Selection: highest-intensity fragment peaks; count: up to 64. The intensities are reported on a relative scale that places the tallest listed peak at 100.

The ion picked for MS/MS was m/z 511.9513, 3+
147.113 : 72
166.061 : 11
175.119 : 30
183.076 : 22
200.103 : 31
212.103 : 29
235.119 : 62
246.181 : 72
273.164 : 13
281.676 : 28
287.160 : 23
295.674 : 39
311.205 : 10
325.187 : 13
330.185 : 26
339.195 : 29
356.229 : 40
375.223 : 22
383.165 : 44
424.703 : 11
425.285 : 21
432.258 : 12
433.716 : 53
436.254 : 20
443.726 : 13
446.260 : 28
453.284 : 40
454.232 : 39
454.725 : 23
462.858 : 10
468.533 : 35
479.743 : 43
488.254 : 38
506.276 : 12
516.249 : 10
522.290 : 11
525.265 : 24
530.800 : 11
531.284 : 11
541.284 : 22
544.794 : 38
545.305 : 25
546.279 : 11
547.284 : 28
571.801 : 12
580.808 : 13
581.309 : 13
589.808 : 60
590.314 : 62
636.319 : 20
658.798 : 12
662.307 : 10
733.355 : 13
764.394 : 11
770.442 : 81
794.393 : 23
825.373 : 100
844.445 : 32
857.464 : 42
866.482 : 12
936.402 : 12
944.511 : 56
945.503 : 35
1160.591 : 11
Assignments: 770.442 = y7; 147.113 = y1; 246.181 = y2; 590.314 = y11^2+ M+1; 235.119 = internal PH; 589.808 = y11^2+; 944.511 = y9; 479.743 = b10-NH3^2+; 857.464 = y8; 453.284 = b5; 356.229 = b4; 295.674 = b6^2+; 488.254 = b10^2+; 544.794 = b11^2+; 339.195 = b7^2+; 212.103 = internal PN; 446.260 = y4; 330.185 = b7-H2O^2+; 525.265 = internal PNLAE; 287.160 = b6-NH3^2+; 541.284 = y10^2+; 375.223 = y3; 425.285 = a5; 636.319 = b13-NH3^2+; 436.254 = b5-NH3; 581.309 = y11-H2O^2+ M+1; 580.808 = y11-H2O^2+; 325.187 = internal PNL; 571.801 = b12-NH3^2+; 506.276 = precursor-NH3^3+; 764.394 = b8; 1160.591 = y11-H2O
Shortlist:
  KGAVPHSSPNLAEVK (99%)
Mods: none; Molecular formula: C67H112N20O21; Theoretical neutral mass: 1532.8311 Da; Explained intensity: 60%; Cleavages seen: 10 of 14; From protein: Protein deacetylase HDAC6 (Hdac6, A0A8I6GM68); Position in protein: 36-50; Species: Rattus norvegicus; Residues whose order the peaks leave open: K1-V4, P9-N10

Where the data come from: The sample was sourced from Rattus norvegicus. The digest was prepared with trypsin. Mass spectrometer Q Exactive, fragmentation HCD.